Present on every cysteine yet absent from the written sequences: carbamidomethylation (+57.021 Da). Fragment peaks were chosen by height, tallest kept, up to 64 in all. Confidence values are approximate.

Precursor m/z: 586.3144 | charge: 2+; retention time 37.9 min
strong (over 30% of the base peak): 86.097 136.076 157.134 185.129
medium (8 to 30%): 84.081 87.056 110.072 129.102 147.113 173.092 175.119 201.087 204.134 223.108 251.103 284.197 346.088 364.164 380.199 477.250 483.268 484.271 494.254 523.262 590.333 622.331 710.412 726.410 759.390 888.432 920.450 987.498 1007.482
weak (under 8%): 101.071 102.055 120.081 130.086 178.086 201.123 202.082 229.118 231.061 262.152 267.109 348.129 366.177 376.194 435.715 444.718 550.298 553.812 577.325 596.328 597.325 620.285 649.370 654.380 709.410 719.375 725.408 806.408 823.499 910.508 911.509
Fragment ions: 86.097 [immonium L/I]; 102.055 [immonium E]; 110.072 [immonium H]; 120.081 [immonium F]; 157.134 [a2]; 175.119 [y1]; 185.129 [b2]; 202.082 [int. GGS]; 262.152 [y2]; 284.197 [b3]; 366.177 [int. VEH]; 376.194 [y4]; 380.199 [y7++]; 435.715 [y8-H2O++]; 444.718 [y8++]; 494.254 [y9++]; 523.262 [y5]; 550.298 [b5]; 622.331 [y6]; 649.370 [b6]; 759.390 [y7]; 888.432 [y8]; 987.498 [y9]
Ranking: {"AIVEHVFGGSR": "99%"}
Theoretical neutral mass: 1170.6146 Da | Protein match: Uncharacterized protein (Esi_0174_0005, D8LGL1) | Location: 556-566 | Organism: Ectocarpus siliculosus | Precursor neutral mass: 1170.614 Da
Likely co-fragmented peptide: YSNSELLCGK [z=2] - 147.113 [y1]; 204.134 [y2]; 251.103 [b2]; 364.164 [y3]; 477.250 [y4]; 590.333 [y5]; 719.375 [y6]; 806.408 [y7]; 920.450 [y8]; 1007.482 [y9]

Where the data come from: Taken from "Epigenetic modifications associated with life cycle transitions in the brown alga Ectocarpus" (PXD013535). The biological material was derived from Ectocarpus siliculosus. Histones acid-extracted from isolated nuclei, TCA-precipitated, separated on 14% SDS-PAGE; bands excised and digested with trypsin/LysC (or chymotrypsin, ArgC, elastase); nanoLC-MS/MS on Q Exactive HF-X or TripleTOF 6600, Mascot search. Experimental condition: strain: Ec32; material: histones from isolated nuclei; extract: acid-extracted histones, SDS-PAGE gel band, protease digest. The proteins underwent trypsin digestion. Acquisition: HCD on Q Exactive HF-X.